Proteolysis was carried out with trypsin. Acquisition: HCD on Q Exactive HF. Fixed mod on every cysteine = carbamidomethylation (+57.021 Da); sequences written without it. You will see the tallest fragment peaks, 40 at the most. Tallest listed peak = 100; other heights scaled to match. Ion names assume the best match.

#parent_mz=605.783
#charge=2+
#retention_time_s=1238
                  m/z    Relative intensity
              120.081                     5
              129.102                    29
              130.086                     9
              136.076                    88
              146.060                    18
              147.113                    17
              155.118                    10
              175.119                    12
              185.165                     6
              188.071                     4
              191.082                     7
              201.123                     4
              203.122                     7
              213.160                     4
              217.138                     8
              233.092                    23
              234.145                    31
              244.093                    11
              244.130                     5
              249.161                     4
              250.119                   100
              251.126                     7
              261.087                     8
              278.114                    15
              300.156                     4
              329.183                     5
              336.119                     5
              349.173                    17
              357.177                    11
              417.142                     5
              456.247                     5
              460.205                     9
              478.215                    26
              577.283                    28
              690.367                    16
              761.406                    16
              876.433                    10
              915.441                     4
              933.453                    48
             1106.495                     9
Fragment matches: y_1-18 = 129.102 | y_1-17 = 130.086 | immonium Y = 136.076 | y_1 = 147.113 | internal-LV-28 = 185.165 | internal-LV = 213.160 | y_2 = 234.145 | internal-GDA = 244.093 | a_2 = 250.119 | b_2-17 = 261.087 | b_2 = 278.114 | internal-DAL = 300.156 | internal-YGD = 336.119 | y_3 = 349.173 | internal-GDAL = 357.177 | y_4-18 = 460.205 | y_4 = 478.215 | y_5 = 577.283 | y_6 = 690.367 | y_7 = 761.406 | y_8 = 876.433 | y_9-18 = 915.441 | y_9 = 933.453
Possible identities: {"NYGDALVEDSK": "99%"}
Modifications: none
Formula: C51H79N13O21
Calculated monoisotopic mass: 1209.5513 Da
Matched intensity: 79%
Backbone bonds with an ion: 9 of 10
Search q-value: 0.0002
Measured neutral mass: 1209.551 Da